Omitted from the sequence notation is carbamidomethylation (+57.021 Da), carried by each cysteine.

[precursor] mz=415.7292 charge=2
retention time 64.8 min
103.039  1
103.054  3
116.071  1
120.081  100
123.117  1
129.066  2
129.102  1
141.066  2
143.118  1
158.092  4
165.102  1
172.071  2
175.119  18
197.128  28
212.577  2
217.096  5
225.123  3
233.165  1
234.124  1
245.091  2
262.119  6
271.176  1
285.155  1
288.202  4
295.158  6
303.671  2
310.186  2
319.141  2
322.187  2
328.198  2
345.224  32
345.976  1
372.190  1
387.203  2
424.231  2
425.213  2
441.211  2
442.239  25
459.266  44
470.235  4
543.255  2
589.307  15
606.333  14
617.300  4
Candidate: [Gln->pyro-Glu]-QLFNGLR
How sure: near certain
Chemical formula: C38H59N11O10 | Matched intensity: 87% | Bond coverage: 5 of 6 | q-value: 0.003
Fragment annotation:
120.081	imm F
158.092	y1-NH3
172.071	NG internal
175.119	y1
197.128	a2
225.123	b2
234.124	FN-CO internal
262.119	FN internal
271.176	y2-NH3
285.155	NGL internal
288.202	y2
295.158	y5-NH3++
303.671	y5++
319.141	FNG internal
328.198	y3-NH3
345.224	y3
372.190	b3
442.239	y4-NH3
459.266	y4
543.255	b5
589.307	y5-NH3
606.333	y5

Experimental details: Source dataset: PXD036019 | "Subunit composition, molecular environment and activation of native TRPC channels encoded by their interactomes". Organisms in this study: Mus musculus and Rattus norvegicus. Proteolysis: trypsin.